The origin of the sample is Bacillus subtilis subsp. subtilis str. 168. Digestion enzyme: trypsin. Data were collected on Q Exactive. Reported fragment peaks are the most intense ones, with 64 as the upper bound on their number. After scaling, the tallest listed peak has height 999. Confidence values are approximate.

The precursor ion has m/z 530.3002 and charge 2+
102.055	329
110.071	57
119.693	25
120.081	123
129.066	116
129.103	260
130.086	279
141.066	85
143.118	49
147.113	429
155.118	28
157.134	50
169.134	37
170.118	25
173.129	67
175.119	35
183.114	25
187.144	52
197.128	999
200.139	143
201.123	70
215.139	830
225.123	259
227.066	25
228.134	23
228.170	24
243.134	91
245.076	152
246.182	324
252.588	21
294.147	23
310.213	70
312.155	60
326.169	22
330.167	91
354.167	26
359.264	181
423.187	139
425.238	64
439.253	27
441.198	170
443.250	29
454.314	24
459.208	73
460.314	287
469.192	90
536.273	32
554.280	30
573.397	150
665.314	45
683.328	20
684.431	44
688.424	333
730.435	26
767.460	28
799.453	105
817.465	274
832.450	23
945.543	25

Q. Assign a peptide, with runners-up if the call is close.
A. ELEDLTLVK
Conf.: 0.99

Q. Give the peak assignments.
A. 147.113: y1+, 246.182: y2+, 359.264: y3+, 460.314: y4+, 573.397: y5+, 688.424: y6+, 817.465: y7+, 243.134: b2+, 129.103: y1-H2O+, 130.086: y1-NH3+, 228.170: y2-H2O+, 799.453: y7-H2O+, 225.123: b2-H2O+, 354.167: b3-H2O+, 469.192: b4-H2O+, 683.328: b6-H2O+, 102.055: a1+, 215.139: a2+, 227.066: internal ED-H2O, 245.076: internal ED, 312.155: internal DLT-H2O, 330.167: internal DLT, 443.250: internal DLTL, 459.208: internal EDLT

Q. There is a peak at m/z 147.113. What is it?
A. The peak at m/z 147.113 comes from y1+, that is, the last residue (K), charge 1+.

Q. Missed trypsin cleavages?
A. Count: 0.

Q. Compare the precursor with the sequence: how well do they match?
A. The calculated m/z is 530.3002, so the error is -0.1 ppm.

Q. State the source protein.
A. Argininosuccinate synthase (argG, O34347), residues 286 to 294.